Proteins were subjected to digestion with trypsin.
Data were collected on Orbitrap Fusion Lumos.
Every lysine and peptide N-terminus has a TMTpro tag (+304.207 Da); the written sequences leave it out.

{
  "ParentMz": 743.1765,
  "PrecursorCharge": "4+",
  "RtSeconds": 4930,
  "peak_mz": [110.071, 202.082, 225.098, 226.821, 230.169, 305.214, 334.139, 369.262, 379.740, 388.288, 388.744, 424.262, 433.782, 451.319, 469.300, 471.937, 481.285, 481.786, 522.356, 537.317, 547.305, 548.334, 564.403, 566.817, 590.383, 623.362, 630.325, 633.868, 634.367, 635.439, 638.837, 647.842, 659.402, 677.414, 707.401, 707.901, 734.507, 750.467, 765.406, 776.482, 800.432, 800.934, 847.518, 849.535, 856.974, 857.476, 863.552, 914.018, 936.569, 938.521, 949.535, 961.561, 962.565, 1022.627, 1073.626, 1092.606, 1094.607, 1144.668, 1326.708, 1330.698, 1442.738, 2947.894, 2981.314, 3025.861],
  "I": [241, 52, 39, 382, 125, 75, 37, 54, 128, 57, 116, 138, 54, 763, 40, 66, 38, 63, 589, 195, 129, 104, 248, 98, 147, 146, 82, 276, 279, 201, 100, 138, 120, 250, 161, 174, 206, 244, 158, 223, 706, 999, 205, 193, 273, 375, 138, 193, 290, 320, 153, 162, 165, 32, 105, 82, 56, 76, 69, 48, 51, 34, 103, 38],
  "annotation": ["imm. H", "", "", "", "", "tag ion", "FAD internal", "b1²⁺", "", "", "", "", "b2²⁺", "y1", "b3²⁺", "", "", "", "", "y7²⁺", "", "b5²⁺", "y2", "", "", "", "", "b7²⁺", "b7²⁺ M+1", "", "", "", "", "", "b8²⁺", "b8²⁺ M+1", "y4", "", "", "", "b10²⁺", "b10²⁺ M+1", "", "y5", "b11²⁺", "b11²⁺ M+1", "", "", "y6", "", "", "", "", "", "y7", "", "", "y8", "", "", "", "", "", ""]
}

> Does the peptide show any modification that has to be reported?
No, none.

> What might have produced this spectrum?
#1 KEASAGNFADLLAHSDGLIK [0.99]
Another precursor seems to contribute: TLASVANMNSALDIAK, charge 3, m/z 743.09; its peaks: y2 522.356; b3 590.383; y3 635.439; b4 677.414; y4 750.467; b5 776.482; b6 847.518; y5 863.552; b7 961.561; b8 1092.606